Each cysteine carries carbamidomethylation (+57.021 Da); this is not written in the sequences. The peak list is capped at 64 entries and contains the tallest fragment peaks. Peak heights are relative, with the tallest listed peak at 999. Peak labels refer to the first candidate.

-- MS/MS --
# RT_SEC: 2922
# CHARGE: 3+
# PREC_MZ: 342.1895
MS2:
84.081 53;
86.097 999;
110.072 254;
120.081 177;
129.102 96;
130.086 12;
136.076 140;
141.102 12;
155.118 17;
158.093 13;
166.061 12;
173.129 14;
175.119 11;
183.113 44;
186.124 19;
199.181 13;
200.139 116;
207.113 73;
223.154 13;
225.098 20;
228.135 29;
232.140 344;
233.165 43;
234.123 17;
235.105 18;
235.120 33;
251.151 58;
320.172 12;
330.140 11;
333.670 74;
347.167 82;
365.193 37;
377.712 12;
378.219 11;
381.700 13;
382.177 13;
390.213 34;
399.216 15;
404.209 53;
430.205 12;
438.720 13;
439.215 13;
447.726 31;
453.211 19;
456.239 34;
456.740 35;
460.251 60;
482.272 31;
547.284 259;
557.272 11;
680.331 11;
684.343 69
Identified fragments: 86.097: immonium L/I; 110.072: immonium H; 158.093: y_1-NH3; 175.119: y_1; 200.139: a_2; 223.154: int(LH-CO); 225.098: int(HS); 228.135: b_2; 232.140: y_2; 251.151: int(LH); 330.140: y_3-NH3; 333.670: y_6-H2O^2+; 347.167: y_3; 365.193: int(NLH); 390.213: y_7-H2O^2+; 399.216: y_7^2+; 447.726: y_8-NH3^2+; 453.211: int(HSID); 456.239: y_8^2+; 456.740: y_8^2+ iso1; 460.251: y_4; 547.284: y_5; 684.343: y_6
Possible identities: {"INLHSIDGR": "99%"}
Modifications: none | Share of listed intensity explained: 72% | Backbone bonds with an ion: 8 of 8 | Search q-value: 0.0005 | Protein match: Flagellin B (flaB, Q07911) | Neutral mass: 1023.547 Da | Stretches of unproven order: none

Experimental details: Conditions of this sample: organism: Helicobacter pylori. Enzymatic digestion was performed using trypsin.